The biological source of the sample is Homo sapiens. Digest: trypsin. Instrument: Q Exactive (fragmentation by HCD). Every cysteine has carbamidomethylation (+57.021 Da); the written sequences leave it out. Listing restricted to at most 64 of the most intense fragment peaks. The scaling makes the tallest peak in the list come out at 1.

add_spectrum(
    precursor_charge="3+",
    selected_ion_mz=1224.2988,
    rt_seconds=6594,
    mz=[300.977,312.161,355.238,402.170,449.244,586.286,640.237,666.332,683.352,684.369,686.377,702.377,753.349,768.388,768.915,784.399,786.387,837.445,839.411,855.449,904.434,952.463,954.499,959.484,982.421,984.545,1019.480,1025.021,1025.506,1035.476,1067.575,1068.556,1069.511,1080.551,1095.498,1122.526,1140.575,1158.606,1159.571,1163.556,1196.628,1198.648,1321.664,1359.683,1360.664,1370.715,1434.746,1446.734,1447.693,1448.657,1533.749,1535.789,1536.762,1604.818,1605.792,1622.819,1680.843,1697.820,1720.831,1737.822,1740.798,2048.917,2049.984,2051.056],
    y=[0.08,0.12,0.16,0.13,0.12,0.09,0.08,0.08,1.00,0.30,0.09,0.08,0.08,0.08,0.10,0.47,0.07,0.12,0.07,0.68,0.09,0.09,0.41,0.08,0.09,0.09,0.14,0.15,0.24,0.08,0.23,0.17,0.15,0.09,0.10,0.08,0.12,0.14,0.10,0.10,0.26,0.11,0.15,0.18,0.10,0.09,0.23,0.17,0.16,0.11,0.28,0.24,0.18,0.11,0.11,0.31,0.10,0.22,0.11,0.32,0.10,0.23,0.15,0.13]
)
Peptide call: IQLKPEQFSSYLTSPDVGFSSYELVATPHNTSK - high
Chemical formula: C166H252N40O54; Theoretical neutral mass: 3669.8203 Da; Error: +14.8 ppm; Backbone bonds with an ion: 19 of 32; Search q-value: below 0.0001; Source protein: 7SK snRNA methylphosphate capping enzyme (MEPCE, Q7L2J0); Location: 640-672; Observed mass: 3669.875 Da; Residues whose order the peaks leave open: I1-L3, K4-F8, P15-V17, V25-A26, N30-K33
Assigned peaks: b3 at 355.238 | y4 at 449.244 | y5 at 586.286 | y6-NH3 at 666.332 | y6 at 683.352 | y7 at 784.399 | y9 at 954.499 | b8 at 984.545 | y10 at 1067.575 | b10 at 1158.606 | y11 at 1196.628 | b11 at 1321.664 | y12 at 1359.683 | b12 at 1434.746 | y13 at 1446.734 | y14 at 1533.749 | b13 at 1535.789 | b14-H2O at 1604.818 | b14-NH3 at 1605.792 | b14 at 1622.819 | y15 at 1680.843 | y16-NH3 at 1720.831 | y16 at 1737.822